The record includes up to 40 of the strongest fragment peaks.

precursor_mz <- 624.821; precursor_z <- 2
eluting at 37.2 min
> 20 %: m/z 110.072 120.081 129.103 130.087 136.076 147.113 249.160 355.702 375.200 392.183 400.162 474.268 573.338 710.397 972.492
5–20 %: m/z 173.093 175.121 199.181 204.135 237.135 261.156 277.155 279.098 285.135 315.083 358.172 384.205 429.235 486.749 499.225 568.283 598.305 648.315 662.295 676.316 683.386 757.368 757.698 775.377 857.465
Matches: {"LYDFHVVNGGK": "99%"}
Modifications: none
Elemental formula: C58H85N15O16
Bond coverage: 10 of 10
Precursor neutral mass: 1247.627 Da
Peptide ends: one end was not made by the enzyme
Stretches of unproven order: none
Peak assignments:
- 147.11: y1
- 204.14: y2
- 261.16: y3
- 375.20: y4
- 474.27: y5
- 573.34: y6
- 710.40: y7
- 355.70: y7++
- 857.47: y8
- 429.24: y8++
- 972.49: y9
- 486.75: y9++
- 568.28: y10++
- 277.16: b2
- 392.18: b3
- 676.32: b5
- 775.38: b6
- 129.10: y1-H2O
- 130.09: y1-NH3
- 358.17: y4-NH3
- 757.37: b6-H2O
- 249.16: a2
- 648.32: a5
- 237.14: int. HV
- 279.10: int. YD
- 285.14: int. FH
- 384.21: int. FHV
- 400.16: int. DFH
- 110.07: imm H
- 120.08: imm F
- 136.08: imm Y

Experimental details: Cleaved with trypsin. Note that fragmentation was by HCD.